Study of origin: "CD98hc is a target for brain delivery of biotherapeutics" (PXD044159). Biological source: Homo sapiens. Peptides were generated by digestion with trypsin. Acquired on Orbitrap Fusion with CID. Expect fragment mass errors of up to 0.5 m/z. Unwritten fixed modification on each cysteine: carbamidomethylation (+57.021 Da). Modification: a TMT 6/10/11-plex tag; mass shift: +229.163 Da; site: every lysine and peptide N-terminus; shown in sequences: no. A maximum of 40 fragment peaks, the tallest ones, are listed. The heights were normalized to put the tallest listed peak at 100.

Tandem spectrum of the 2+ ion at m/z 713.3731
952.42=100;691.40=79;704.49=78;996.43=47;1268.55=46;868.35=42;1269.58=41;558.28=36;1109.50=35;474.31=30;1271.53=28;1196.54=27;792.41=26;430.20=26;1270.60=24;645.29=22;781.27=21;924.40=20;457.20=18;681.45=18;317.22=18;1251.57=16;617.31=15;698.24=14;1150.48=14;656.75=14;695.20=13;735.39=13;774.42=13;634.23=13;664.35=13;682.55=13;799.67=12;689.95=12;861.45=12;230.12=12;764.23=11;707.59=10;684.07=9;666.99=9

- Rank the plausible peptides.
  SLQSFCPTTR
Chance of being right: 0.99
Other contenders: none close

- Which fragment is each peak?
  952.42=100 b6;691.40=79 n/a;704.49=78 precursor-H2O^2+;996.43=47 y8;1268.55=46 n/a;868.35=42 y7;1269.58=41 n/a;558.28=36 b3;1109.50=35 y9;474.31=30 y4;1271.53=28 n/a;1196.54=27 n/a;792.41=26 b5;430.20=26 b2;1270.60=24 n/a;645.29=22 b4;781.27=21 y6;924.40=20 a6;457.20=18 y4-NH3;681.45=18 n/a;317.22=18 b1;1251.57=16 b9;617.31=15 a4;698.24=14 n/a;1150.48=14 b8;656.75=14 n/a;695.20=13 n/a;735.39=13 n/a;774.42=13 b5-H2O;634.23=13 y5;664.35=13 n/a;682.55=13 n/a;799.67=12 n/a;689.95=12 n/a;861.45=12 n/a;230.12=12 n/a;764.23=11 n/a;707.59=10 n/a;684.07=9 n/a;666.99=9 n/a

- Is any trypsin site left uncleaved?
  No site was missed.

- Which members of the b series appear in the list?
  b1, b2, b3, b4, b5, b6, b8 and b9.

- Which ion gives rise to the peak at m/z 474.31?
  Identity of m/z 474.31: y4 - the last 4 residues (PTTR), charge 1+.